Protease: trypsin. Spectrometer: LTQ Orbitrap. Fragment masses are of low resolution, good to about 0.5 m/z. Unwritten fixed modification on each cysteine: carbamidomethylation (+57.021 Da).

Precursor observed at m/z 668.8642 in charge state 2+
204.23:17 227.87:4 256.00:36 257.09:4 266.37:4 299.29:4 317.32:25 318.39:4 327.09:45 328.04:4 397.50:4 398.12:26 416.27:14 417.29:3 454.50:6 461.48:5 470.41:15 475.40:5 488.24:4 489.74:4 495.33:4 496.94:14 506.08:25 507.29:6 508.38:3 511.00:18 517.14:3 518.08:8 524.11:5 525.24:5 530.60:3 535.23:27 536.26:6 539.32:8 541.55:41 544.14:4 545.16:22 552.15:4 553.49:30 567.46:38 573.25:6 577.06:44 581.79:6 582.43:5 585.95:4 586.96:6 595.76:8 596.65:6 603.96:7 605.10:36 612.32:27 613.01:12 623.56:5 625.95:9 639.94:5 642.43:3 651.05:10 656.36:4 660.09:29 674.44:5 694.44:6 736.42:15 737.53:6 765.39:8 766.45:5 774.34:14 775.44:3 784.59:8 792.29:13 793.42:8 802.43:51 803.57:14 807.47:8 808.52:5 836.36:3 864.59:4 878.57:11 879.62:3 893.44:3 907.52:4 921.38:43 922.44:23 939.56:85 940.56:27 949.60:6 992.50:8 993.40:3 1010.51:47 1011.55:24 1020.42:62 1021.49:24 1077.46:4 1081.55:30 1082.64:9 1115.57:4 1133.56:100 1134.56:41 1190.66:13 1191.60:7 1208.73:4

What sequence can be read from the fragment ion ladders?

Given a precursor m/z of 668.8642 and a charge of 2+, the neutral mass equals 1335.714 Da.

The y series goes from the C-terminus, and its starting value is water plus a proton (19.018):
y2 204.23: +185.21 = possibly A + N, or G + K/Q
y3 317.32: +113.09 = L/I
y4 416.27: +98.95 = V
y5 545.16: +128.89 = E
y6 674.44: +129.28 = E
y7 802.43: +127.99 = K/Q
y8 939.56: +137.13 = H
y9 1010.51: +70.95 = A
y10 1081.55: +71.04 = A
Gap from the last y ion to MH+: 255.17 = possibly R + V

For the b series, read from the N-terminus and start from a proton (1.007):
b? 256.00: +254.99 = possibly R + V
b? 327.09: +71.09 = A
b? 398.12: +71.03 = A
b? 535.23: +137.11 = H
b? 792.29: +257.06 = possibly A + W, or C(+57.02) + P, or E + K/Q, or R + T
b? 921.38: +129.09 = E
b? 1020.42: +99.04 = V
b? 1133.56: +113.14 = L/I
b? 1190.66: +57.10 = G
Taking water and the last b ion from MH+ leaves 128.05 = K/Q

Putting the steps together: [254.99]AAH(K/Q)EEVLG(K/Q). This is not a full sequence. I and L are not distinguished.

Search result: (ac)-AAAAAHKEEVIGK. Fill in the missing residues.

254.99 = (ac)-AAA (calculated 255.122)
Calculated mass 1335.715 Da; observed 1335.714 Da.

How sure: 0.99
Ions assigned: y2 (204.23); b3 (256.00); y3 (317.32); b4 (327.09); b5 (398.12); y4 (416.27); y4 M+1 (417.29); y8++ (470.41); b6-H2O (517.14); b6 (535.23); b6 M+1 (536.26); y10++ (541.55); y5 (545.16); b11++ (567.46); y11++ (577.06); y12++ (612.32); y6-H2O (656.36); p-H2O++ (660.09); y6 (674.44); b8-H2O (774.34); b8 (792.29); b8 M+1 (793.42); y7 (802.43); y7 M+1 (803.57); a9 (893.44); b9 (921.38); y8 (939.56); y8 M+1 (940.56); y9 (1010.51); y9 M+1 (1011.55); b10 (1020.42); b10 M+1 (1021.49); y10 (1081.55); y10 M+1 (1082.64); b11-H2O (1115.57); b11 (1133.56); b11 M+1 (1134.56); b12 (1190.66); b12 M+1 (1191.60)